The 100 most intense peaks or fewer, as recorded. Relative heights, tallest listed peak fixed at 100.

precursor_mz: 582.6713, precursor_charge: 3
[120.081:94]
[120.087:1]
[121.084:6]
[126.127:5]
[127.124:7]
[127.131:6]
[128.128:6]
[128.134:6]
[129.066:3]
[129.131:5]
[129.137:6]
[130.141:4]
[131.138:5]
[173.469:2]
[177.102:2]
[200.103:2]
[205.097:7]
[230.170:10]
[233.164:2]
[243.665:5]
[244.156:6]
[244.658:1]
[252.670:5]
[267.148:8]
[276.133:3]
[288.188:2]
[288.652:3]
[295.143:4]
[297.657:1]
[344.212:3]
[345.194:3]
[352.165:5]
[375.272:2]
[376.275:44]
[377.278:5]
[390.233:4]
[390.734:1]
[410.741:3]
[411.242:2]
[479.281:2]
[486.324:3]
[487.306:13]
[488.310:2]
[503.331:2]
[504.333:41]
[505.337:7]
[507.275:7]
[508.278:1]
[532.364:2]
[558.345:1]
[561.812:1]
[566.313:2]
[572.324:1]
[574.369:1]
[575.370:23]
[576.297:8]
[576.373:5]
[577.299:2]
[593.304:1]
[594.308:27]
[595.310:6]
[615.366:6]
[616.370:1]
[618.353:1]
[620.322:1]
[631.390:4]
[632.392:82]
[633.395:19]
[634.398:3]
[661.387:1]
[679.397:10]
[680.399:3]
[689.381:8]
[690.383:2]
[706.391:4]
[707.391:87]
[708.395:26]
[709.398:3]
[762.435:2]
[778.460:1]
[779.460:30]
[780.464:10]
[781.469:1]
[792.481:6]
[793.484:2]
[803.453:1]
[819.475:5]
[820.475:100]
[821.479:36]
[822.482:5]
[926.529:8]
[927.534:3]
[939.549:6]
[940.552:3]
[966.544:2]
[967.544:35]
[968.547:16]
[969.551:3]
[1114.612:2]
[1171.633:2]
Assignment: [TMT6plex]-NYSLLFFGAQK[TMT6plex] (very strong, 99%)
Modified residues: a TMT 6/10/11-plex tag on the N-terminus and a TMT 6/10/11-plex tag on K11 | Formula: C78[13C]8H130N16[15N]2O20 | Intensity explained: 95% | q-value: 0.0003 | Organism: Chaetomium thermophilum | Order taken from the database: none
Peak labels: 120.081 is immonium F, 121.084 is immonium F isotope, 126.127 is reporter, 127.124 is reporter, 127.131 is reporter, 128.128 is reporter, 128.134 is reporter, 129.066 is int GA, 129.131 is reporter, 129.137 is reporter, 130.141 is reporter, 131.138 is reporter, 177.102 is int FG-CO, 200.103 is int AQ, 205.097 is int FG, 230.170 is intact tag, 244.156 is y2-NH3++, 244.658 is y2-NH3++ isotope, 252.670 is y2++, 267.148 is int FF-CO, 276.133 is int FGA, 288.188 is y3++, 295.143 is int FF, 344.212 is b1, 352.165 is int FFG, 376.275 is y1, 377.278 is y1 isotope, 390.233 is y5++, 390.734 is y5++ isotope, 479.281 is a2, 486.324 is y2-H2O, 487.306 is y2-NH3, 488.310 is y2-NH3 isotope, 504.333 is y2, 505.337 is y2 isotope, 507.275 is b2, 508.278 is b2 isotope, 558.345 is y3-NH3, 566.313 is a3, 575.370 is y3, 576.297 is b3-H2O, 576.373 is y3 isotope, 577.299 is b3-H2O isotope, 594.308 is b3, 595.310 is b3 isotope, 615.366 is y4-NH3, 616.370 is y4-NH3 isotope, 632.392 is y4, 633.395 is y4 isotope, 634.398 is y4 2nd isotope, 679.397 is a4, 680.399 is a4 isotope, 689.381 is b4-H2O, 690.383 is b4-H2O isotope, 707.391 is b4, 708.395 is b4 isotope, 709.398 is b4 2nd isotope, 762.435 is y5-NH3, 779.460 is y5, 780.464 is y5 isotope, 781.469 is y5 2nd isotope, 792.481 is a5, 793.484 is a5 isotope, 803.453 is b5-NH3, 820.475 is b5, 821.479 is b5 isotope, 822.482 is b5 2nd isotope, 926.529 is y6, 927.534 is y6 isotope, 939.549 is a6, 940.552 is a6 isotope, 967.544 is b6, 968.547 is b6 isotope, 969.551 is b6 2nd isotope, 1114.612 is b7, 1171.633 is b8

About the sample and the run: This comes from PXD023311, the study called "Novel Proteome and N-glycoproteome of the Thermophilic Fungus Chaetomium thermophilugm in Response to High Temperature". Derived from Thermochaetoides thermophila. The sample: strain: CGMCC 3.17990; material: mycelium; medium: CCM medium; time: 3 days growth; temperature: 30, 50 and 55 °C mixed in one TMT set; fraction: 18. The peptides come from proteins digested with trypsin. Measured on Q Exactive Plus (HCD).